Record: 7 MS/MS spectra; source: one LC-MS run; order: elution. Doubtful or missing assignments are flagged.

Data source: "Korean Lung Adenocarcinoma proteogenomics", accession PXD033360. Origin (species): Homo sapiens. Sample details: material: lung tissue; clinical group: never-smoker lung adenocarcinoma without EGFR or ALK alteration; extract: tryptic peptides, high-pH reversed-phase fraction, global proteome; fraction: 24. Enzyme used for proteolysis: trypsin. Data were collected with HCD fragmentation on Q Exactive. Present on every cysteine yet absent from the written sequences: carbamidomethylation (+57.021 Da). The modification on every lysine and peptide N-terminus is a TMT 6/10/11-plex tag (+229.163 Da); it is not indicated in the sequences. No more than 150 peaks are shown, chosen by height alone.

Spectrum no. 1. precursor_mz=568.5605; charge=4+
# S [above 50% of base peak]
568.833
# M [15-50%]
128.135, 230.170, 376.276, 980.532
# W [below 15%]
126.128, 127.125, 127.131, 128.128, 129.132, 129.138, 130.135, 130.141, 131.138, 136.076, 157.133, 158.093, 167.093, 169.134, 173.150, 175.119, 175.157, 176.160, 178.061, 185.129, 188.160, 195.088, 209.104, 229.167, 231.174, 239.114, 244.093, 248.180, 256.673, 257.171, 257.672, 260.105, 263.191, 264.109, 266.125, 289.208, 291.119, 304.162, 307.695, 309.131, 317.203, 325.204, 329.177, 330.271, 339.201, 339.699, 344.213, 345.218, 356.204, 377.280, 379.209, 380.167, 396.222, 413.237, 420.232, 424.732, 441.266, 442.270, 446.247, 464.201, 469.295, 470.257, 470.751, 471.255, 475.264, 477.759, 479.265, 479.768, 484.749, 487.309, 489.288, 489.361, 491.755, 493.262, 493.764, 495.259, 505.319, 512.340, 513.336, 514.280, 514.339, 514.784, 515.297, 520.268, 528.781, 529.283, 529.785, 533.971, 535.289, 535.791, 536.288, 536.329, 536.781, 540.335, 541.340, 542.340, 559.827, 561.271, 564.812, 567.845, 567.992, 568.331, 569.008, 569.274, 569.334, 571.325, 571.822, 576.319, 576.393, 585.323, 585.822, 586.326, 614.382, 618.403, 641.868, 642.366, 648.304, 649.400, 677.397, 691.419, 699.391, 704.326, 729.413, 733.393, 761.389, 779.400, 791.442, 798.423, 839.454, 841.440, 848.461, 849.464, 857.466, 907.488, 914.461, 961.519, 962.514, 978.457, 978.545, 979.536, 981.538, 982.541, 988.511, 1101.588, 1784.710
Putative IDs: {"NPVHNGHALLMQDTHK with an M+1 precursor": "99%"}
Ion assignments:
- reporter ion, 128.135
- y_1, 376.276
- intact tag, 230.170
- b_3, 540.335
- reporter ion, 127.131
- b_1, 344.213
- reporter ion, 129.132
- reporter ion, 130.141
- reporter ion, 130.135
- reporter ion, 129.138
- reporter ion, 128.128
- b_8²⁺, 528.781
- y_2²⁺, 257.171
- y_2, 513.336
- b_7²⁺, 493.262
- reporter ion, 126.128
- reporter ion, 131.138
- b_9²⁺ iso1, 585.822
- b_8²⁺ iso1, 529.283
- reporter ion, 127.125
- b_9²⁺, 585.323
- b_2, 441.266
- y_3, 614.382
- a_3, 512.340
- y_3²⁺, 307.695
- b_7-NH3²⁺, 484.749
- b_7²⁺ iso1, 493.764
- b_4²⁺, 339.201
- y_4, 729.413
- y_6, 988.511
- y_1 iso1, 377.280
- b_4, 677.397
- b_8-NH3²⁺, 520.268
- internal-GHA, 266.125
- b_8²⁺ iso2, 529.785
- b_5²⁺, 396.222
- b_3 iso1, 541.340
- y_2²⁺ iso1, 257.672
- b_6, 848.461
- y_5, 857.466
- b_6 iso1, 849.464
- b_10²⁺ iso1, 642.366
- b_7³⁺, 329.177
- b_1 iso1, 345.218
- b_5, 791.442
- y_2 iso1, 514.339
- b_2 iso1, 442.270
- internal-HNG, 309.131
- b_10²⁺, 641.868
- internal-NGHA, 380.167
- y_5-H2O²⁺, 420.232
- b_4²⁺ iso1, 339.699
- y_5-H2O, 839.454
- b_9²⁺ iso2, 586.326
- intact tag iso1, 231.174
- b_9-H2O²⁺, 576.319
- b_3 iso2, 542.340
- a_4, 649.400
- y_7, 1101.588
- internal-GHAL, 379.209
- b_6²⁺, 424.732
- y_4-H2O²⁺, 356.204

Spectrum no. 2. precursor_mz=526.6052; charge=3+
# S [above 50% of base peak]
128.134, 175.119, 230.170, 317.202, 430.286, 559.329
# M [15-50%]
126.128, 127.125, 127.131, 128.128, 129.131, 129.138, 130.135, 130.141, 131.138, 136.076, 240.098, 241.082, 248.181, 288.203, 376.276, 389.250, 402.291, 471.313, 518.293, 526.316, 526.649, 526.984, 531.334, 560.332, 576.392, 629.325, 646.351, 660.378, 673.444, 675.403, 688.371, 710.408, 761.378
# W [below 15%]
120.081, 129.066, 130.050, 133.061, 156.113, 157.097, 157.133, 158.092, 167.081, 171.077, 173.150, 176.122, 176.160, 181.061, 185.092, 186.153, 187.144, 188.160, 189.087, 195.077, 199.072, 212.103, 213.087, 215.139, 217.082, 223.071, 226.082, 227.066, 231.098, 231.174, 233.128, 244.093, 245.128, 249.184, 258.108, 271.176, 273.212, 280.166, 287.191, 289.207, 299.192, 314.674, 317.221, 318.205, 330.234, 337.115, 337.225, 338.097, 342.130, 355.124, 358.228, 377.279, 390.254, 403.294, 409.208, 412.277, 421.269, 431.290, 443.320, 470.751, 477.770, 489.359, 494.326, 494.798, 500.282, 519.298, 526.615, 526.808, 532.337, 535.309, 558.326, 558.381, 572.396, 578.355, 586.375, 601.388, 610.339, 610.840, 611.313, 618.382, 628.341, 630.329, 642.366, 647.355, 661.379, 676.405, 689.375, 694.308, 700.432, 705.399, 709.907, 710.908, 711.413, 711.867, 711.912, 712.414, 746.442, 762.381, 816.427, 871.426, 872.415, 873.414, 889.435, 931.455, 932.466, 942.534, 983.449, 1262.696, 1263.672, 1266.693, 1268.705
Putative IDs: {"SLEEQDQETLR with an M+1 precursor": "99%"}
Ion assignments:
- b_3, 559.329
- b_2, 430.286
- intact tag, 230.170
- b_1, 317.202
- y_1, 175.119
- reporter ion, 128.134
- reporter ion, 127.131
- reporter ion, 127.125
- reporter ion, 126.128
- y_5, 646.351
- y_3, 389.250
- reporter ion, 128.128
- reporter ion, 131.138
- reporter ion, 129.138
- b_4, 688.371
- y_4, 518.293
- y_6, 761.378
- reporter ion, 129.131
- b_3 iso1, 560.332
- y_5-NH3, 629.325
- reporter ion, 130.141
- reporter ion, 130.135
- a_2, 402.291
- a_3, 531.334
- y_2, 288.203
- internal-EQ-H2O, 240.098
- a_4, 660.378
- b_2 iso1, 431.290
- y_1-NH3, 158.092
- internal-QD, 244.093
- y_5 iso1, 647.355
- y_4-H2O, 500.282
- b_4 iso1, 689.375
- y_4 iso1, 519.298
- b_2-H2O, 412.277
- y_5-NH3 iso1, 630.329
- y_2-NH3, 271.176
- internal-TL-CO, 187.144
- y_7-NH3, 872.415
- y_3 iso1, 390.254
- b_1 iso1, 318.205
- a_3 iso1, 532.337
- b_6, 931.455
- y_6 iso1, 762.381
- y_5-H2O, 628.341
- intact tag iso1, 231.174
- a_4 iso1, 661.379
- y_7, 889.435
- b_5, 816.427
- internal-EQ, 258.108
- y_7-NH3 iso1, 873.414
- y_5-H2O²⁺, 314.674
- internal-ET-H2O, 213.087
- y_7-H2O, 871.426
- internal-TL, 215.139
- y_1 iso1, 176.122
- internal-ET, 231.098
- b_6 iso1, 932.466
- a_2 iso1, 403.294

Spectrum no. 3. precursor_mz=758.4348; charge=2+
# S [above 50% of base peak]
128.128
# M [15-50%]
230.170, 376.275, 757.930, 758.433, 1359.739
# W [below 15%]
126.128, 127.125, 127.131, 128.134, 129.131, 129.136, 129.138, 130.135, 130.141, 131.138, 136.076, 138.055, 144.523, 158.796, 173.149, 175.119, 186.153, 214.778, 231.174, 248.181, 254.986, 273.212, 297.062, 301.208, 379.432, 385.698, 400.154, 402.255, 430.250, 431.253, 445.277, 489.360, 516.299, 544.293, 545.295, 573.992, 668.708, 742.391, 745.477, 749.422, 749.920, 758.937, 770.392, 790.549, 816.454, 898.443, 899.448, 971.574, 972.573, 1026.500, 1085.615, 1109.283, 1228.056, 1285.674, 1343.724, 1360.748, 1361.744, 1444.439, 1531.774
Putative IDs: {"AENPEQQLK with an M+1 precursor": "99%"}
Ion assignments:
- reporter ion, 128.128
- prec²⁺ iso1, 758.433
- prec²⁺, 757.930
- intact tag, 230.170
- y_1, 376.275
- b_2, 430.250
- b_3, 544.293
- reporter ion, 129.131
- b_1, 301.208
- y_6, 971.574
- y_2, 489.360
- prec-NH3²⁺, 749.422
- reporter ion, 127.131
- reporter ion, 127.125
- y_4, 745.477
- prec-NH3²⁺ iso1, 749.920
- a_1, 273.212
- prec²⁺ iso2, 758.937
- a_2, 402.255
- y_6 iso1, 972.573
- b_7, 1026.500
- reporter ion, 128.134
- a_3, 516.299
- b_6, 898.443
- reporter ion, 130.135
- reporter ion, 126.128
- b_2 iso1, 431.253
- b_5, 770.392
- b_6 iso1, 899.448
- reporter ion, 131.138
- y_7, 1085.615
- a_5, 742.391
- b_3 iso1, 545.295
- reporter ion, 130.141
- intact tag iso1, 231.174
- reporter ion, 129.138
- reporter ion, 129.136

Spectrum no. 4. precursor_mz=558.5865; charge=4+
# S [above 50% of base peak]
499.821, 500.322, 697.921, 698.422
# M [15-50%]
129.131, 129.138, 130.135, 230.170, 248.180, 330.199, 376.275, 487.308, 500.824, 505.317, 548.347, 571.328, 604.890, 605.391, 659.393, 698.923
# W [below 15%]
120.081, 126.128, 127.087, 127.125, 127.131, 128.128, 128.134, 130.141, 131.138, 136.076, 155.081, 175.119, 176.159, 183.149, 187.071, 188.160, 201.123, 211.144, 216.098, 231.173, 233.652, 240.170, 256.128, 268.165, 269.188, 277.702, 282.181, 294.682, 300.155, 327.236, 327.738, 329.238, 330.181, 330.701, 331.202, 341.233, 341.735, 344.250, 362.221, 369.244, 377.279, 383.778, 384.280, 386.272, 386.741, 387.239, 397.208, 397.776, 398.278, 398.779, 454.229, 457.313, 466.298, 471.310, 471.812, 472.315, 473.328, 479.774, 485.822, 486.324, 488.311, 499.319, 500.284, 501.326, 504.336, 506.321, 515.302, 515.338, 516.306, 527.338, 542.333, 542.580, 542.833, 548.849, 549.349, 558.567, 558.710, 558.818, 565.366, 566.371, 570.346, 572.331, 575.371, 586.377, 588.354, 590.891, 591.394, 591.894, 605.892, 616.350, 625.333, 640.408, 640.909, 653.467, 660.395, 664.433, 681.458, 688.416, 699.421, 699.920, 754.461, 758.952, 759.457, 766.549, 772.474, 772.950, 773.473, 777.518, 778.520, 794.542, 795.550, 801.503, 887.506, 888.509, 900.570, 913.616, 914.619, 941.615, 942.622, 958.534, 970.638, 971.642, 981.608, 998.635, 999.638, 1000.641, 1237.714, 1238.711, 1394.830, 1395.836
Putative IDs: {"RPVVLFGPIADIAM(ox)EK with an M+1 precursor": "90%"}
Ion assignments:
- b_7²⁺, 499.821
- b_7²⁺ iso1, 500.322
- b_11²⁺, 697.921
- b_11²⁺ iso1, 698.422
- intact tag, 230.170
- y_1, 376.275
- y_2-H2O, 487.308
- reporter ion, 129.138
- y_4-CH4SO, 659.393
- b_11²⁺ iso2, 698.923
- b_7²⁺ iso2, 500.824
- b_9²⁺ iso1, 605.391
- reporter ion, 130.135
- b_8²⁺, 548.347
- b_9²⁺, 604.890
- reporter ion, 129.131
- y_2, 505.317
- b_7, 998.635
- immonium F, 120.081
- b_8²⁺ iso1, 548.849
- b_5²⁺, 397.776
- internal-GP, 155.081
- reporter ion, 131.138
- b_6²⁺, 471.310
- reporter ion, 130.141
- reporter ion, 128.128
- y_4-CH4SO iso1, 660.395
- internal-PI-CO, 183.149
- b_11²⁺ iso3, 699.421
- b_7 iso1, 999.638
- b_5, 794.542
- reporter ion, 127.131
- reporter ion, 128.134
- b_6²⁺ iso1, 471.812
- b_10²⁺ iso1, 640.909
- b_5²⁺ iso1, 398.278
- b_4, 681.458
- b_4-NH3, 664.433
- b_2-NH3, 466.298
- reporter ion, 126.128
- b_5 iso1, 795.550
- y_2 iso1, 506.321
- b_10²⁺, 640.408
- b_9²⁺ iso2, 605.892
- internal-PIAD, 397.208
- reporter ion, 127.125
- y_2-H2O iso1, 488.311
- b_4²⁺, 341.233
- prec-CH4SO⁴⁺ iso1, 542.580
- internal-PI, 211.144
- b_6, 941.615
- y_7-CH4SO, 958.534
- y_5-CH4SO, 772.474
- b_3-NH3, 565.366
- a_5, 766.549
- y_1 iso1, 377.279
- b_5-NH3, 777.518
- b_6²⁺ iso2, 472.315
- prec-CH4SO⁴⁺ iso2, 542.833
- b_11 iso1, 1395.836
- y_3-CH4SO, 588.354
- y_6-CH4SO, 887.506
- b_4²⁺ iso1, 341.735
- a_4, 653.467
- b_1, 386.272
- intact tag iso1, 231.173
- internal-GP-CO, 127.087
- a_6, 913.616
- b_6 iso1, 942.622
- internal-GPI, 268.165
- b_11, 1394.830
- b_7 iso2, 1000.641
- internal-PIA, 282.181
- b_12²⁺, 754.461
- prec-CH4SO⁴⁺, 542.333
- b_2-NH3²⁺, 233.652
- b_8²⁺ iso2, 549.349
- a_6 iso1, 914.619
- internal-IAD, 300.155
- y_5-CH4SO iso1, 773.473
- b_7²⁺ iso3, 501.326
- b_3-NH3 iso1, 566.371
- a_7, 970.638
- b_5-NH3 iso1, 778.520
- b_7-NH3, 981.608
- y_6-CH4SO iso1, 888.509
- internal-AD, 187.071
- a_7 iso1, 971.642
- b_5²⁺ iso2, 398.779

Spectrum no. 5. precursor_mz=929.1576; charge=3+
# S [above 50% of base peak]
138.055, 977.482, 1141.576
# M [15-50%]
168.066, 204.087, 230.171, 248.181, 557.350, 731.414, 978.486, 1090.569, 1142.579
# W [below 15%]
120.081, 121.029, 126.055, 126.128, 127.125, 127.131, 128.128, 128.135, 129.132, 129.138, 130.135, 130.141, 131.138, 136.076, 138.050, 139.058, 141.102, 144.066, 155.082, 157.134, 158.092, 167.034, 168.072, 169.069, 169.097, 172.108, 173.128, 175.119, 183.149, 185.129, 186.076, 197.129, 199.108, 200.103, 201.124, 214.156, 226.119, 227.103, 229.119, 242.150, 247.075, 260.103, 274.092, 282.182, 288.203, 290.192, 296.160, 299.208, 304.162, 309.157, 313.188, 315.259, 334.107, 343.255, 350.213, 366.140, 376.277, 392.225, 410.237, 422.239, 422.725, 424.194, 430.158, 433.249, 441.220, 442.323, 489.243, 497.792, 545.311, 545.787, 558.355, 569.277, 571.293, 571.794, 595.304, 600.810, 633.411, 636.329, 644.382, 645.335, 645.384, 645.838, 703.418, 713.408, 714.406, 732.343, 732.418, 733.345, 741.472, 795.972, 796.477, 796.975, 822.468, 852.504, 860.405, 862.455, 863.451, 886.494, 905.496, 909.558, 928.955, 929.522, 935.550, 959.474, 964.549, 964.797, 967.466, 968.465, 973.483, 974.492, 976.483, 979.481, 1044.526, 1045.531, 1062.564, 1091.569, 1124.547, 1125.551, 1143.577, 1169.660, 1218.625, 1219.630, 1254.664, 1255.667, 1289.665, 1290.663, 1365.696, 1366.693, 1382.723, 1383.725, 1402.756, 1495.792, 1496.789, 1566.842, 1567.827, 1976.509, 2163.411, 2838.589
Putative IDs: {"LVDSSMDIQAIQLPALQYQHER with an M+1 precursor": "99%"}
Ion assignments:
- b_7, 977.482
- y_9, 1141.576
- b_7 iso1, 978.486
- y_9 iso1, 1142.579
- intact tag, 230.171
- b_8, 1090.569
- b_5, 731.414
- b_3, 557.350
- reporter ion, 127.125
- reporter ion, 127.131
- y_1, 175.119
- y_10, 1254.664
- internal-IQ, 242.150
- b_6, 862.455
- b_9, 1218.625
- b_10, 1289.665
- reporter ion, 131.138
- reporter ion, 128.128
- b_4, 644.382
- reporter ion, 129.132
- reporter ion, 129.138
- y_11 iso1, 1383.725
- reporter ion, 126.128
- y_11, 1382.723
- reporter ion, 130.141
- b_8 iso1, 1091.569
- b_7 iso2, 979.481
- reporter ion, 130.135
- internal-PA, 169.097
- reporter ion, 128.135
- b_2, 442.323
- internal-QLPA, 410.237
- y_9-NH3, 1124.547
- b_1, 343.255
- y_9 iso2, 1143.577
- y_10 iso1, 1255.667
- y_5, 732.343
- b_5-H2O, 713.408
- y_6, 860.405
- internal-DI-CO, 201.124
- y_11-NH3, 1365.696
- b_5 iso1, 732.418
- y_3, 441.220
- b_9 iso1, 1219.630
- internal-QA, 200.103
- y_9²⁺, 571.293
- b_3 iso1, 558.355
- y_7, 973.483
- b_10 iso1, 1290.663
- internal-IQA, 313.188
- y_12, 1495.792
- immonium Y, 136.076
- internal-MD, 247.075
- y_8, 1044.526
- y_9-NH3 iso1, 1125.551
- internal-AI, 185.129
- y_3-NH3, 424.194
- a_1, 315.259
- internal-LPA, 282.182
- b_6 iso1, 863.451
- internal-SMD, 334.107
- internal-PA-CO, 141.102
- y_2, 304.162
- internal-IQ-CO, 214.156
- y_9²⁺ iso1, 571.794
- y_11-NH3 iso1, 1366.693
- internal-AI-CO, 157.134
- a_5, 703.418
- y_8 iso1, 1045.531
- b_7-H2O, 959.474
- y_5 iso1, 733.345
- b_11, 1402.756
- y_12 iso1, 1496.789
- y_4, 569.277
- y_13, 1566.842
- y_7 iso1, 974.492
- b_5-H2O iso1, 714.406
- a_8, 1062.564
- y_1-NH3, 158.092
- b_4 iso1, 645.384
- internal-DI, 229.119
- internal-QA-CO, 172.108

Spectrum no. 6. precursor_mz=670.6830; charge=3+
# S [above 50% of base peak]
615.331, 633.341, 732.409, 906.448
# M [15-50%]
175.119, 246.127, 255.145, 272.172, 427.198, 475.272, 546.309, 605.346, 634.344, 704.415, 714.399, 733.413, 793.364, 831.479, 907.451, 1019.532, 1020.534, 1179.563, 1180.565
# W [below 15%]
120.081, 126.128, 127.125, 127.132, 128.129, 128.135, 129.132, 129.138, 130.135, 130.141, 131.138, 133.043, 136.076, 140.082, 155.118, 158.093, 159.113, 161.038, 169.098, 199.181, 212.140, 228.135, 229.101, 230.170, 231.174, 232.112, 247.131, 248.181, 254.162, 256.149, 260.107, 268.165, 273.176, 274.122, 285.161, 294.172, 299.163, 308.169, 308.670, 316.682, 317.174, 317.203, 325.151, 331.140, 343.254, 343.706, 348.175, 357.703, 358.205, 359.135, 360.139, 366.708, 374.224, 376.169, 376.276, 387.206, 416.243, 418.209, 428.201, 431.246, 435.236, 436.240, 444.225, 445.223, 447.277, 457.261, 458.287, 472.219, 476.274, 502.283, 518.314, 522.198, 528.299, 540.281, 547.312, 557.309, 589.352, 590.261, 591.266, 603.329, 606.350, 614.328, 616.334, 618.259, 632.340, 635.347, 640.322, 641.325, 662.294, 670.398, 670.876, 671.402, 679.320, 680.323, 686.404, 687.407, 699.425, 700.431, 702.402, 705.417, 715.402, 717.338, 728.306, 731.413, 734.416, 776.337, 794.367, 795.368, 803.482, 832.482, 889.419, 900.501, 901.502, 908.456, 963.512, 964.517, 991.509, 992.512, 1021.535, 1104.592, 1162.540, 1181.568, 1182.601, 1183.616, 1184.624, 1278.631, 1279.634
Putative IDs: {"SGTASVVCLLNN(-nh3)FYPR": "70%", "anything else": "30%"}
Ion assignments:
- b_5, 633.341
- b_6, 732.409
- b_5-H2O, 615.331
- y_7, 906.448
- y_9, 1179.563
- b_4, 546.309
- y_6, 793.364
- y_2, 272.172
- y_8, 1019.532
- b_7, 831.479
- y_9 iso1, 1180.565
- b_5 iso1, 634.344
- a_6, 704.415
- y_7 iso1, 907.451
- y_2-NH3, 255.145
- b_6 iso1, 733.413
- internal-CL-CO, 246.127
- b_3, 475.272
- b_6-H2O, 714.399
- a_5, 605.346
- y_8 iso1, 1020.534
- y_1, 175.119
- y_6 iso1, 794.367
- immonium C(cam), 133.043
- b_5-H2O iso1, 616.334
- immonium F, 120.081
- intact tag, 230.170
- b_7 iso1, 832.482
- y_3, 435.236
- b_8, 991.509
- y_10, 1278.631
- a_4, 518.314
- b_4 iso1, 547.312
- a_6 iso1, 705.417
- internal-NN(-nh3)F, 359.135
- reporter ion, 130.141
- y_10 iso1, 1279.634
- y_9 iso2, 1181.568
- internal-LNN(-nh3)F, 472.219
- internal-CL, 274.122
- internal-VC, 260.107
- reporter ion, 128.135
- y_5, 679.320
- immonium Y, 136.076
- b_6-H2O iso1, 715.402
- reporter ion, 131.138
- reporter ion, 129.138
- reporter ion, 127.132
- y_1-NH3, 158.093
- y_7 iso2, 908.456
- reporter ion, 129.132
- y_3-NH3, 418.209
- reporter ion, 127.125
- reporter ion, 128.129
- a_3, 447.277
- a_5 iso1, 606.350
- b_8 iso1, 992.512
- b_1, 317.203
- b_2, 374.224
- internal-LNN(-nh3), 325.151
- a_8, 963.512
- y_6-NH3, 776.337
- b_3 iso1, 476.274
- y_8 iso2, 1021.535
- y_9-NH3, 1162.540
- b_6 iso2, 734.416
- y_2 iso1, 273.176
- b_5 iso2, 635.347
- b_4-H2O, 528.299
- reporter ion, 130.135
- reporter ion, 126.128
- y_5-NH3, 662.294
- b_3-H2O, 457.261
- y_7-NH3, 889.419
- a_7, 803.482
- internal-NN(-nh3)FY, 522.198
- y_3 iso1, 436.240
- internal-CLL, 387.206
- a_8 iso1, 964.517
- y_2-NH3 iso1, 256.149
- internal-NN(-nh3)F iso1, 360.139
- y_2-H2O, 254.162
- intact tag iso1, 231.174
- y_6 iso2, 795.368
- internal-VC-CO, 232.112
- internal-LN, 228.135
- y_5 iso1, 680.323
- b_9, 1104.592
- internal-CL-CO iso1, 247.131

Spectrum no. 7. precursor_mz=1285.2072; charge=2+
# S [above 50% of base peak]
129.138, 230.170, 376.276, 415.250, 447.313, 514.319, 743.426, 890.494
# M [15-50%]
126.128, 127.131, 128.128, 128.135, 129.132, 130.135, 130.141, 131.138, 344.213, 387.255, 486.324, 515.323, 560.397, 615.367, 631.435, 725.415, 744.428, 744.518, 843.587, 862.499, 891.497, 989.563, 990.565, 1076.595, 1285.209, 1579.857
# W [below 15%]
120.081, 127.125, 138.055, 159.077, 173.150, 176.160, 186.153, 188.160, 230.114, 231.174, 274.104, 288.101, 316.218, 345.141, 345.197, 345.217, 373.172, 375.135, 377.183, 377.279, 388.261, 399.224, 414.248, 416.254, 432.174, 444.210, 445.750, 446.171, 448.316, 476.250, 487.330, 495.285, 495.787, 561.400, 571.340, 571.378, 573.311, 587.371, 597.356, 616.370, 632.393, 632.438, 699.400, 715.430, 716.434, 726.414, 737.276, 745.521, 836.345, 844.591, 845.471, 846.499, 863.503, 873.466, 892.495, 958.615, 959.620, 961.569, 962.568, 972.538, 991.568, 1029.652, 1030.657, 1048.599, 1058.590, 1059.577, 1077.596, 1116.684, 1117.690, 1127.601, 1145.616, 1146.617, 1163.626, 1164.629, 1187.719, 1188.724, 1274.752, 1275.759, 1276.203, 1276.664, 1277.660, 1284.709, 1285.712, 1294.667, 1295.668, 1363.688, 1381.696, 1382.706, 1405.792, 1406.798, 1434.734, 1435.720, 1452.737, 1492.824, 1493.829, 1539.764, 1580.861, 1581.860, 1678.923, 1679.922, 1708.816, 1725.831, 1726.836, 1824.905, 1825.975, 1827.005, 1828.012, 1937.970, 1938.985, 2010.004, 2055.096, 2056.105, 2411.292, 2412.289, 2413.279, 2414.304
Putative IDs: {"NAVTQFVSSMSASADVLALAK with an M+1 precursor": "99%"}
Ion assignments:
- b_2, 415.250
- b_3, 514.319
- b_5, 743.426
- intact tag, 230.170
- y_1, 376.276
- b_6, 890.494
- y_2, 447.313
- reporter ion, 129.138
- b_1, 344.213
- b_7, 989.563
- y_4, 631.435
- b_4, 615.367
- reporter ion, 129.132
- y_3, 560.397
- reporter ion, 127.131
- a_2, 387.255
- reporter ion, 131.138
- y_6, 843.587
- prec²⁺ iso1, 1285.209
- reporter ion, 128.135
- y_5, 744.518
- b_6 iso1, 891.497
- reporter ion, 126.128
- reporter ion, 130.135
- b_5 iso1, 744.428
- a_6, 862.499
- reporter ion, 130.141
- reporter ion, 128.128
- b_7 iso1, 990.565
- a_3, 486.324
- y_14, 1579.857
- b_3 iso1, 515.323
- b_8, 1076.595
- b_5-H2O, 725.415
- a_5, 715.430
- y_9, 1116.684
- b_9-H2O, 1145.616
- y_14 iso1, 1580.861
- prec²⁺, 1284.709
- y_11, 1274.752
- b_2 iso1, 416.254
- y_6 iso1, 844.591
- b_4 iso1, 616.370
- a_1, 316.218
- prec²⁺ iso2, 1285.712
- y_2 iso1, 448.316
- y_7, 958.615
- y_4 iso1, 632.438
- y_8, 1029.652
- b_4-H2O, 597.356
- b_10-H2O, 1276.664
- y_3 iso1, 561.400
- b_15 iso1, 1726.836
- y_11 iso1, 1275.759
- y_10, 1187.719
- b_8 iso1, 1077.596
- b_15, 1725.831
- y_13, 1492.824
- a_6 iso1, 863.503
- y_5 iso1, 745.521
- y_1 iso1, 377.279
- b_9, 1163.626
- b_11, 1381.696
- b_9-H2O iso1, 1146.617
- y_15 iso1, 1679.922
- a_7, 961.569
- y_15, 1678.923
- y_13 iso1, 1493.829
- internal-TQ, 230.114
- y_9 iso1, 1117.690
- y_12, 1405.792
- y_18 iso1, 2056.105
- b_5-H2O iso1, 726.414
- b_1 iso1, 345.217
- b_12-H2O, 1434.734
- internal-SAD, 274.104
- b_10, 1294.667
- a_5 iso1, 716.434
- intact tag iso1, 231.174
- b_9 iso1, 1164.629
- b_10-H2O iso1, 1277.660
- y_12 iso1, 1406.798
- reporter ion, 127.125
- b_11 iso1, 1382.706
- y_8 iso1, 1030.657
- internal-TQF, 377.183
- y_7 iso1, 959.620
- b_7-NH3, 972.538
- b_6-NH3, 873.466
- b_13, 1539.764
- b_8-NH3, 1059.577
- a_2 iso1, 388.261
- b_12, 1452.737
- b_17 iso1, 1938.985
- a_4, 587.371
- b_10 iso1, 1295.668
- b_15-NH3, 1708.816
- y_14 iso2, 1581.860
- b_16, 1824.905
- immonium F, 120.081
- prec-NH3²⁺, 1276.203
- b_7 iso2, 991.568
- b_6 iso2, 892.495
- y_10 iso1, 1188.724
- internal-ASAD, 345.141
- b_17, 1937.970
- y_18, 2055.096
- b_8-H2O, 1058.590
- a_3 iso1, 487.330
- internal-ADVL, 399.224
- internal-SA, 159.077
- internal-VTQF, 476.250
- a_7 iso1, 962.568
- b_12-NH3, 1435.720
- b_11-H2O, 1363.688
- internal-SADV, 373.172
- a_8, 1048.599